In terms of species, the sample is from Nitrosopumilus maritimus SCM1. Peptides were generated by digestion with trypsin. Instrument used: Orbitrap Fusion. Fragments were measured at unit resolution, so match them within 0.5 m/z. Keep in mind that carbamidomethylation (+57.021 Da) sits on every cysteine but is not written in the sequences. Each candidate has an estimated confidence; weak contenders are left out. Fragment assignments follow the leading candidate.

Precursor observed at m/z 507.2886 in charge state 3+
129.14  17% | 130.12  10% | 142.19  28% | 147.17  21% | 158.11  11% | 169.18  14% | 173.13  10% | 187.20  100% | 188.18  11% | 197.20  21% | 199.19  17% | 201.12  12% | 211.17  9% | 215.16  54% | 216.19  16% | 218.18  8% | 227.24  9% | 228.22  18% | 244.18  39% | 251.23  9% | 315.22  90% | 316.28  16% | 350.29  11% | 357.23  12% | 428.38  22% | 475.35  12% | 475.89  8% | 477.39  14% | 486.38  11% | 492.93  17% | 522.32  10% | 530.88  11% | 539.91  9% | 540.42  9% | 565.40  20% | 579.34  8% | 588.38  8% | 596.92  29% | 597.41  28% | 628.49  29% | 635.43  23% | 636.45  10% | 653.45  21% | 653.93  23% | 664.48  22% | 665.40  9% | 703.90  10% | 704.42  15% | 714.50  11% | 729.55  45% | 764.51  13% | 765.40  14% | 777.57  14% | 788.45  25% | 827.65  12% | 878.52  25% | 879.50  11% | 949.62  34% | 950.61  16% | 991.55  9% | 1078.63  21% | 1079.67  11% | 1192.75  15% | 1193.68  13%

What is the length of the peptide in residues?
Residue count: 14.

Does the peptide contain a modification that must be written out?
Nope.

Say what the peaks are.
147.17 (y_1), 218.18 (y_2), 315.22 (y_3), 428.38 (y_4), 565.40 (y_5), 664.48 (y_6), 777.57 (y_7), 949.62 (y_9), 475.35 (y_9²⁺), 1078.63 (y_10), 539.91 (y_10²⁺), 1192.75 (y_11), 596.92 (y_11²⁺), 653.45 (y_12²⁺), 703.90 (y_13²⁺), 215.16 (b_2), 628.49 (b_6), 129.14 (y_1-H2O), 197.20 (b_2-H2O), 187.20 (a_2), 665.40 (y_6 isotope), 950.61 (y_9 isotope), 1079.67 (y_10 isotope), 1193.68 (y_11 isotope)

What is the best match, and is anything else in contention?
#1 ITLNEGDIVHIPAK | confident, 99%

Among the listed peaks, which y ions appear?
y1, y2, y3, y4, y5, y6, y7, y9, y10, y11, y12 and y13.

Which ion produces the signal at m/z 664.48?
The identity of the m/z 664.48 peak is y_6: the last 6 residues (VHIPAK), charge 1+.

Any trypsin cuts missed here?
Zero missed sites.